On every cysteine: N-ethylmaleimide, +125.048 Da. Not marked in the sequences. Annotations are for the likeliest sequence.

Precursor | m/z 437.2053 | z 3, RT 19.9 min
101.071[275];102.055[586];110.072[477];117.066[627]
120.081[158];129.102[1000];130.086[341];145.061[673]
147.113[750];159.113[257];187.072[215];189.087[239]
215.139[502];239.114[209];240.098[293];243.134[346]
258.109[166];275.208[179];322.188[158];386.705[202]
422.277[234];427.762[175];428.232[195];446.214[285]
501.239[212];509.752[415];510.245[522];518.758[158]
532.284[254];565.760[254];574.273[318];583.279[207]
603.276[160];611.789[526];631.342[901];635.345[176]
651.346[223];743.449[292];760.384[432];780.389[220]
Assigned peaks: 147.113 is y(1) +K | 275.208 is y(2) +K | 422.277 is y(3) +F | 651.346 is y(5) +ND | 780.389 is y(6) +E | 518.758 is y(8)^2+ +QQ | 583.279 is y(9)^2+ +E | 611.789 is y(10)^2+ +G | 145.061 is b(2) +SG | 129.102 is y(1)-H2O | 130.086 is y(1)-NH3 | 446.214 is y(7)-NH3^2+ | 509.752 is y(8)-H2O^2+ | 510.245 is y(8)-NH3^2+ | 574.273 is y(9)-H2O^2+ | 603.276 is y(10)-NH3^2+ | 117.066 is a(2) | 187.072 is int. GE | 240.098 is int. EQ-H2O | 258.109 is int. EQ | 101.071 is immonium Q | 102.055 is immonium E | 120.081 is immonium F
Sequence: SGEQQENDFKK, 99%
Modified residues: none
Formula: C54H84N16O22
Monoisotopic mass: 1308.5946 Da
Mass error: -0.4 ppm
Explained intensity: 62%
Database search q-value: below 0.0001
Neutral mass: 1308.594 Da
Order not shown by the fragments: N7-D8

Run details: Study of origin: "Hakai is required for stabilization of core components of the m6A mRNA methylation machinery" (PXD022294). The specimen is from Drosophila melanogaster. Sample details: strain: S2R+; material: cells; genotype: control knockdown (lacZ dsRNA). Proteins were subjected to digestion with trypsin. Acquisition details: instrument Q Exactive Plus, fragmentation HCD.